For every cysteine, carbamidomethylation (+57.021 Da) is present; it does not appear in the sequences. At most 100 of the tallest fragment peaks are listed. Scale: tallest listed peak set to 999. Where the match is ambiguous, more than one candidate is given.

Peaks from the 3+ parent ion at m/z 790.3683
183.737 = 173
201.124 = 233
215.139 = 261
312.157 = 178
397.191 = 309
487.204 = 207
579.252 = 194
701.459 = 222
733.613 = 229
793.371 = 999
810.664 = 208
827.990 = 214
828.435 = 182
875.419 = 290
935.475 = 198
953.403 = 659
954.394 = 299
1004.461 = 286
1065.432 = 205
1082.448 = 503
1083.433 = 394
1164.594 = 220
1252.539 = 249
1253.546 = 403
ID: EDLELFQELGIECPEEFSGK, 0.90
Modified residues: only the fixed ones
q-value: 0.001
Residues the ladder does not order: E1-E4, L5-Q7, G10-I11, P14-K20
Peaks accounted for:
793.371	y7
397.191	y7++
953.403	y8
1082.448	y9
1252.539	y11
487.204	b4
875.419	b7
1004.461	b8
1065.432	y9-NH3

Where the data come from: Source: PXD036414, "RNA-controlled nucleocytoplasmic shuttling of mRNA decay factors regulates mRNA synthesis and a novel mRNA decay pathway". The sample comes from Saccharomyces cerevisiae. Recorded for this sample: treatment: anti-FLAG pull-down (bait Xrn1-FLAG); extract: SDS-PAGE in-gel tryptic digest. Digestion protease: trypsin. The instrument in this experiment was Q Exactive; ions were fragmented by HCD.